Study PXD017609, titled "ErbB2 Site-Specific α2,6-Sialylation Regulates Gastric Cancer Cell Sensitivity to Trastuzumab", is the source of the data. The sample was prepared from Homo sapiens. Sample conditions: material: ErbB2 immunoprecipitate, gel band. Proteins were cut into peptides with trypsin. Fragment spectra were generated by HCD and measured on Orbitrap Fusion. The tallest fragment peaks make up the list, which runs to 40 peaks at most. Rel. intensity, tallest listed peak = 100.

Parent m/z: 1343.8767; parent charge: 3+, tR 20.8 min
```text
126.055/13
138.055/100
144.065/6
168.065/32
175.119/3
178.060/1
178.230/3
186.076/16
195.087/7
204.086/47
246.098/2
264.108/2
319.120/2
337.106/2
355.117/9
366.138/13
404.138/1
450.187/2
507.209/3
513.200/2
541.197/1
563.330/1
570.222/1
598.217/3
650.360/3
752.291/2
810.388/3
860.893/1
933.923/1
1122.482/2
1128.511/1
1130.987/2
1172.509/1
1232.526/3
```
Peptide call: GHC[Carbamidomethyl]WGPGPTQC[Carbamidomethyl]VNC[Carbamidomethyl]SQFLR carrying about 1769 Da of N-glycan of unsettled composition, 0.90
Measured neutral mass: 4028.608 Da
Annotated peaks: y1 175.119, y4 563.330, y5 650.360, y6 810.388, y15++ 860.893, b2 195.087, b3 355.117, b3++ 178.060, b4 541.197, b5 598.217, b7 752.291, b3-H2O 337.106, a4 513.200, a5 570.222, HexNAc fragment oxonium 138.055, HexNAc fragment oxonium 144.065, HexNAc-2H2O oxonium 168.065, HexNAc-H2O oxonium 186.076, HexNAc oxonium 204.086, HexHexNAc oxonium 366.138, Y0++ 1130.987, Y1++ 1232.526, int(C[Carbamidomethyl]WG) 404.138